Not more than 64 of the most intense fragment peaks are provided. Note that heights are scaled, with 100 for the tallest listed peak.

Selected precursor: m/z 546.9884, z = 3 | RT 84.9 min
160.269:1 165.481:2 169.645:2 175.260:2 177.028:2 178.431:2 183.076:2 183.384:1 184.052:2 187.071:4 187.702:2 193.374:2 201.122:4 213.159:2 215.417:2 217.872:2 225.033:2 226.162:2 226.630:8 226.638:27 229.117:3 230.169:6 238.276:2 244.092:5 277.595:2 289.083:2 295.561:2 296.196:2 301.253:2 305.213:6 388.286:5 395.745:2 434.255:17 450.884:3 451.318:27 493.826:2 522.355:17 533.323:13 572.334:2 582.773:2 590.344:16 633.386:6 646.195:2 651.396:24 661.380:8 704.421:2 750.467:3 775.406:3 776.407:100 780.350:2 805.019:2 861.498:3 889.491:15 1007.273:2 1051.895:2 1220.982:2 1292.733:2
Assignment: (+304.21)-EVGADLVEAK(+304.21) (99%)
PTMs: a TMTpro tag on the N-terminus and a TMTpro tag on K10; Monoisotopic mass: 1637.9485 Da; Error: -3.1 ppm; Taxon: Mus musculus; Observed mass: 1637.943 Da; Residues whose order the peaks leave open: none
Peak assignments:
y1	451.318
y1++	226.162
y2	522.355
y3	651.396
y4	750.467
b1	434.255
b2	533.323
b3	590.344
b4	661.380
b5	776.407
b6	889.491
y3-H2O	633.386
b3-H2O	572.334
a6	861.498
internal AD	187.071
internal DL-CO	201.122
internal LV	213.159
internal DL	229.117
internal GAD	244.092
intact tag	305.213

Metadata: The biological source of the sample is Mus musculus. Conditions of this sample: material: tibialis anterior muscle; fraction: 54. The proteins had been digested by trypsin. These are HCD spectra acquired on Orbitrap Exploris 480.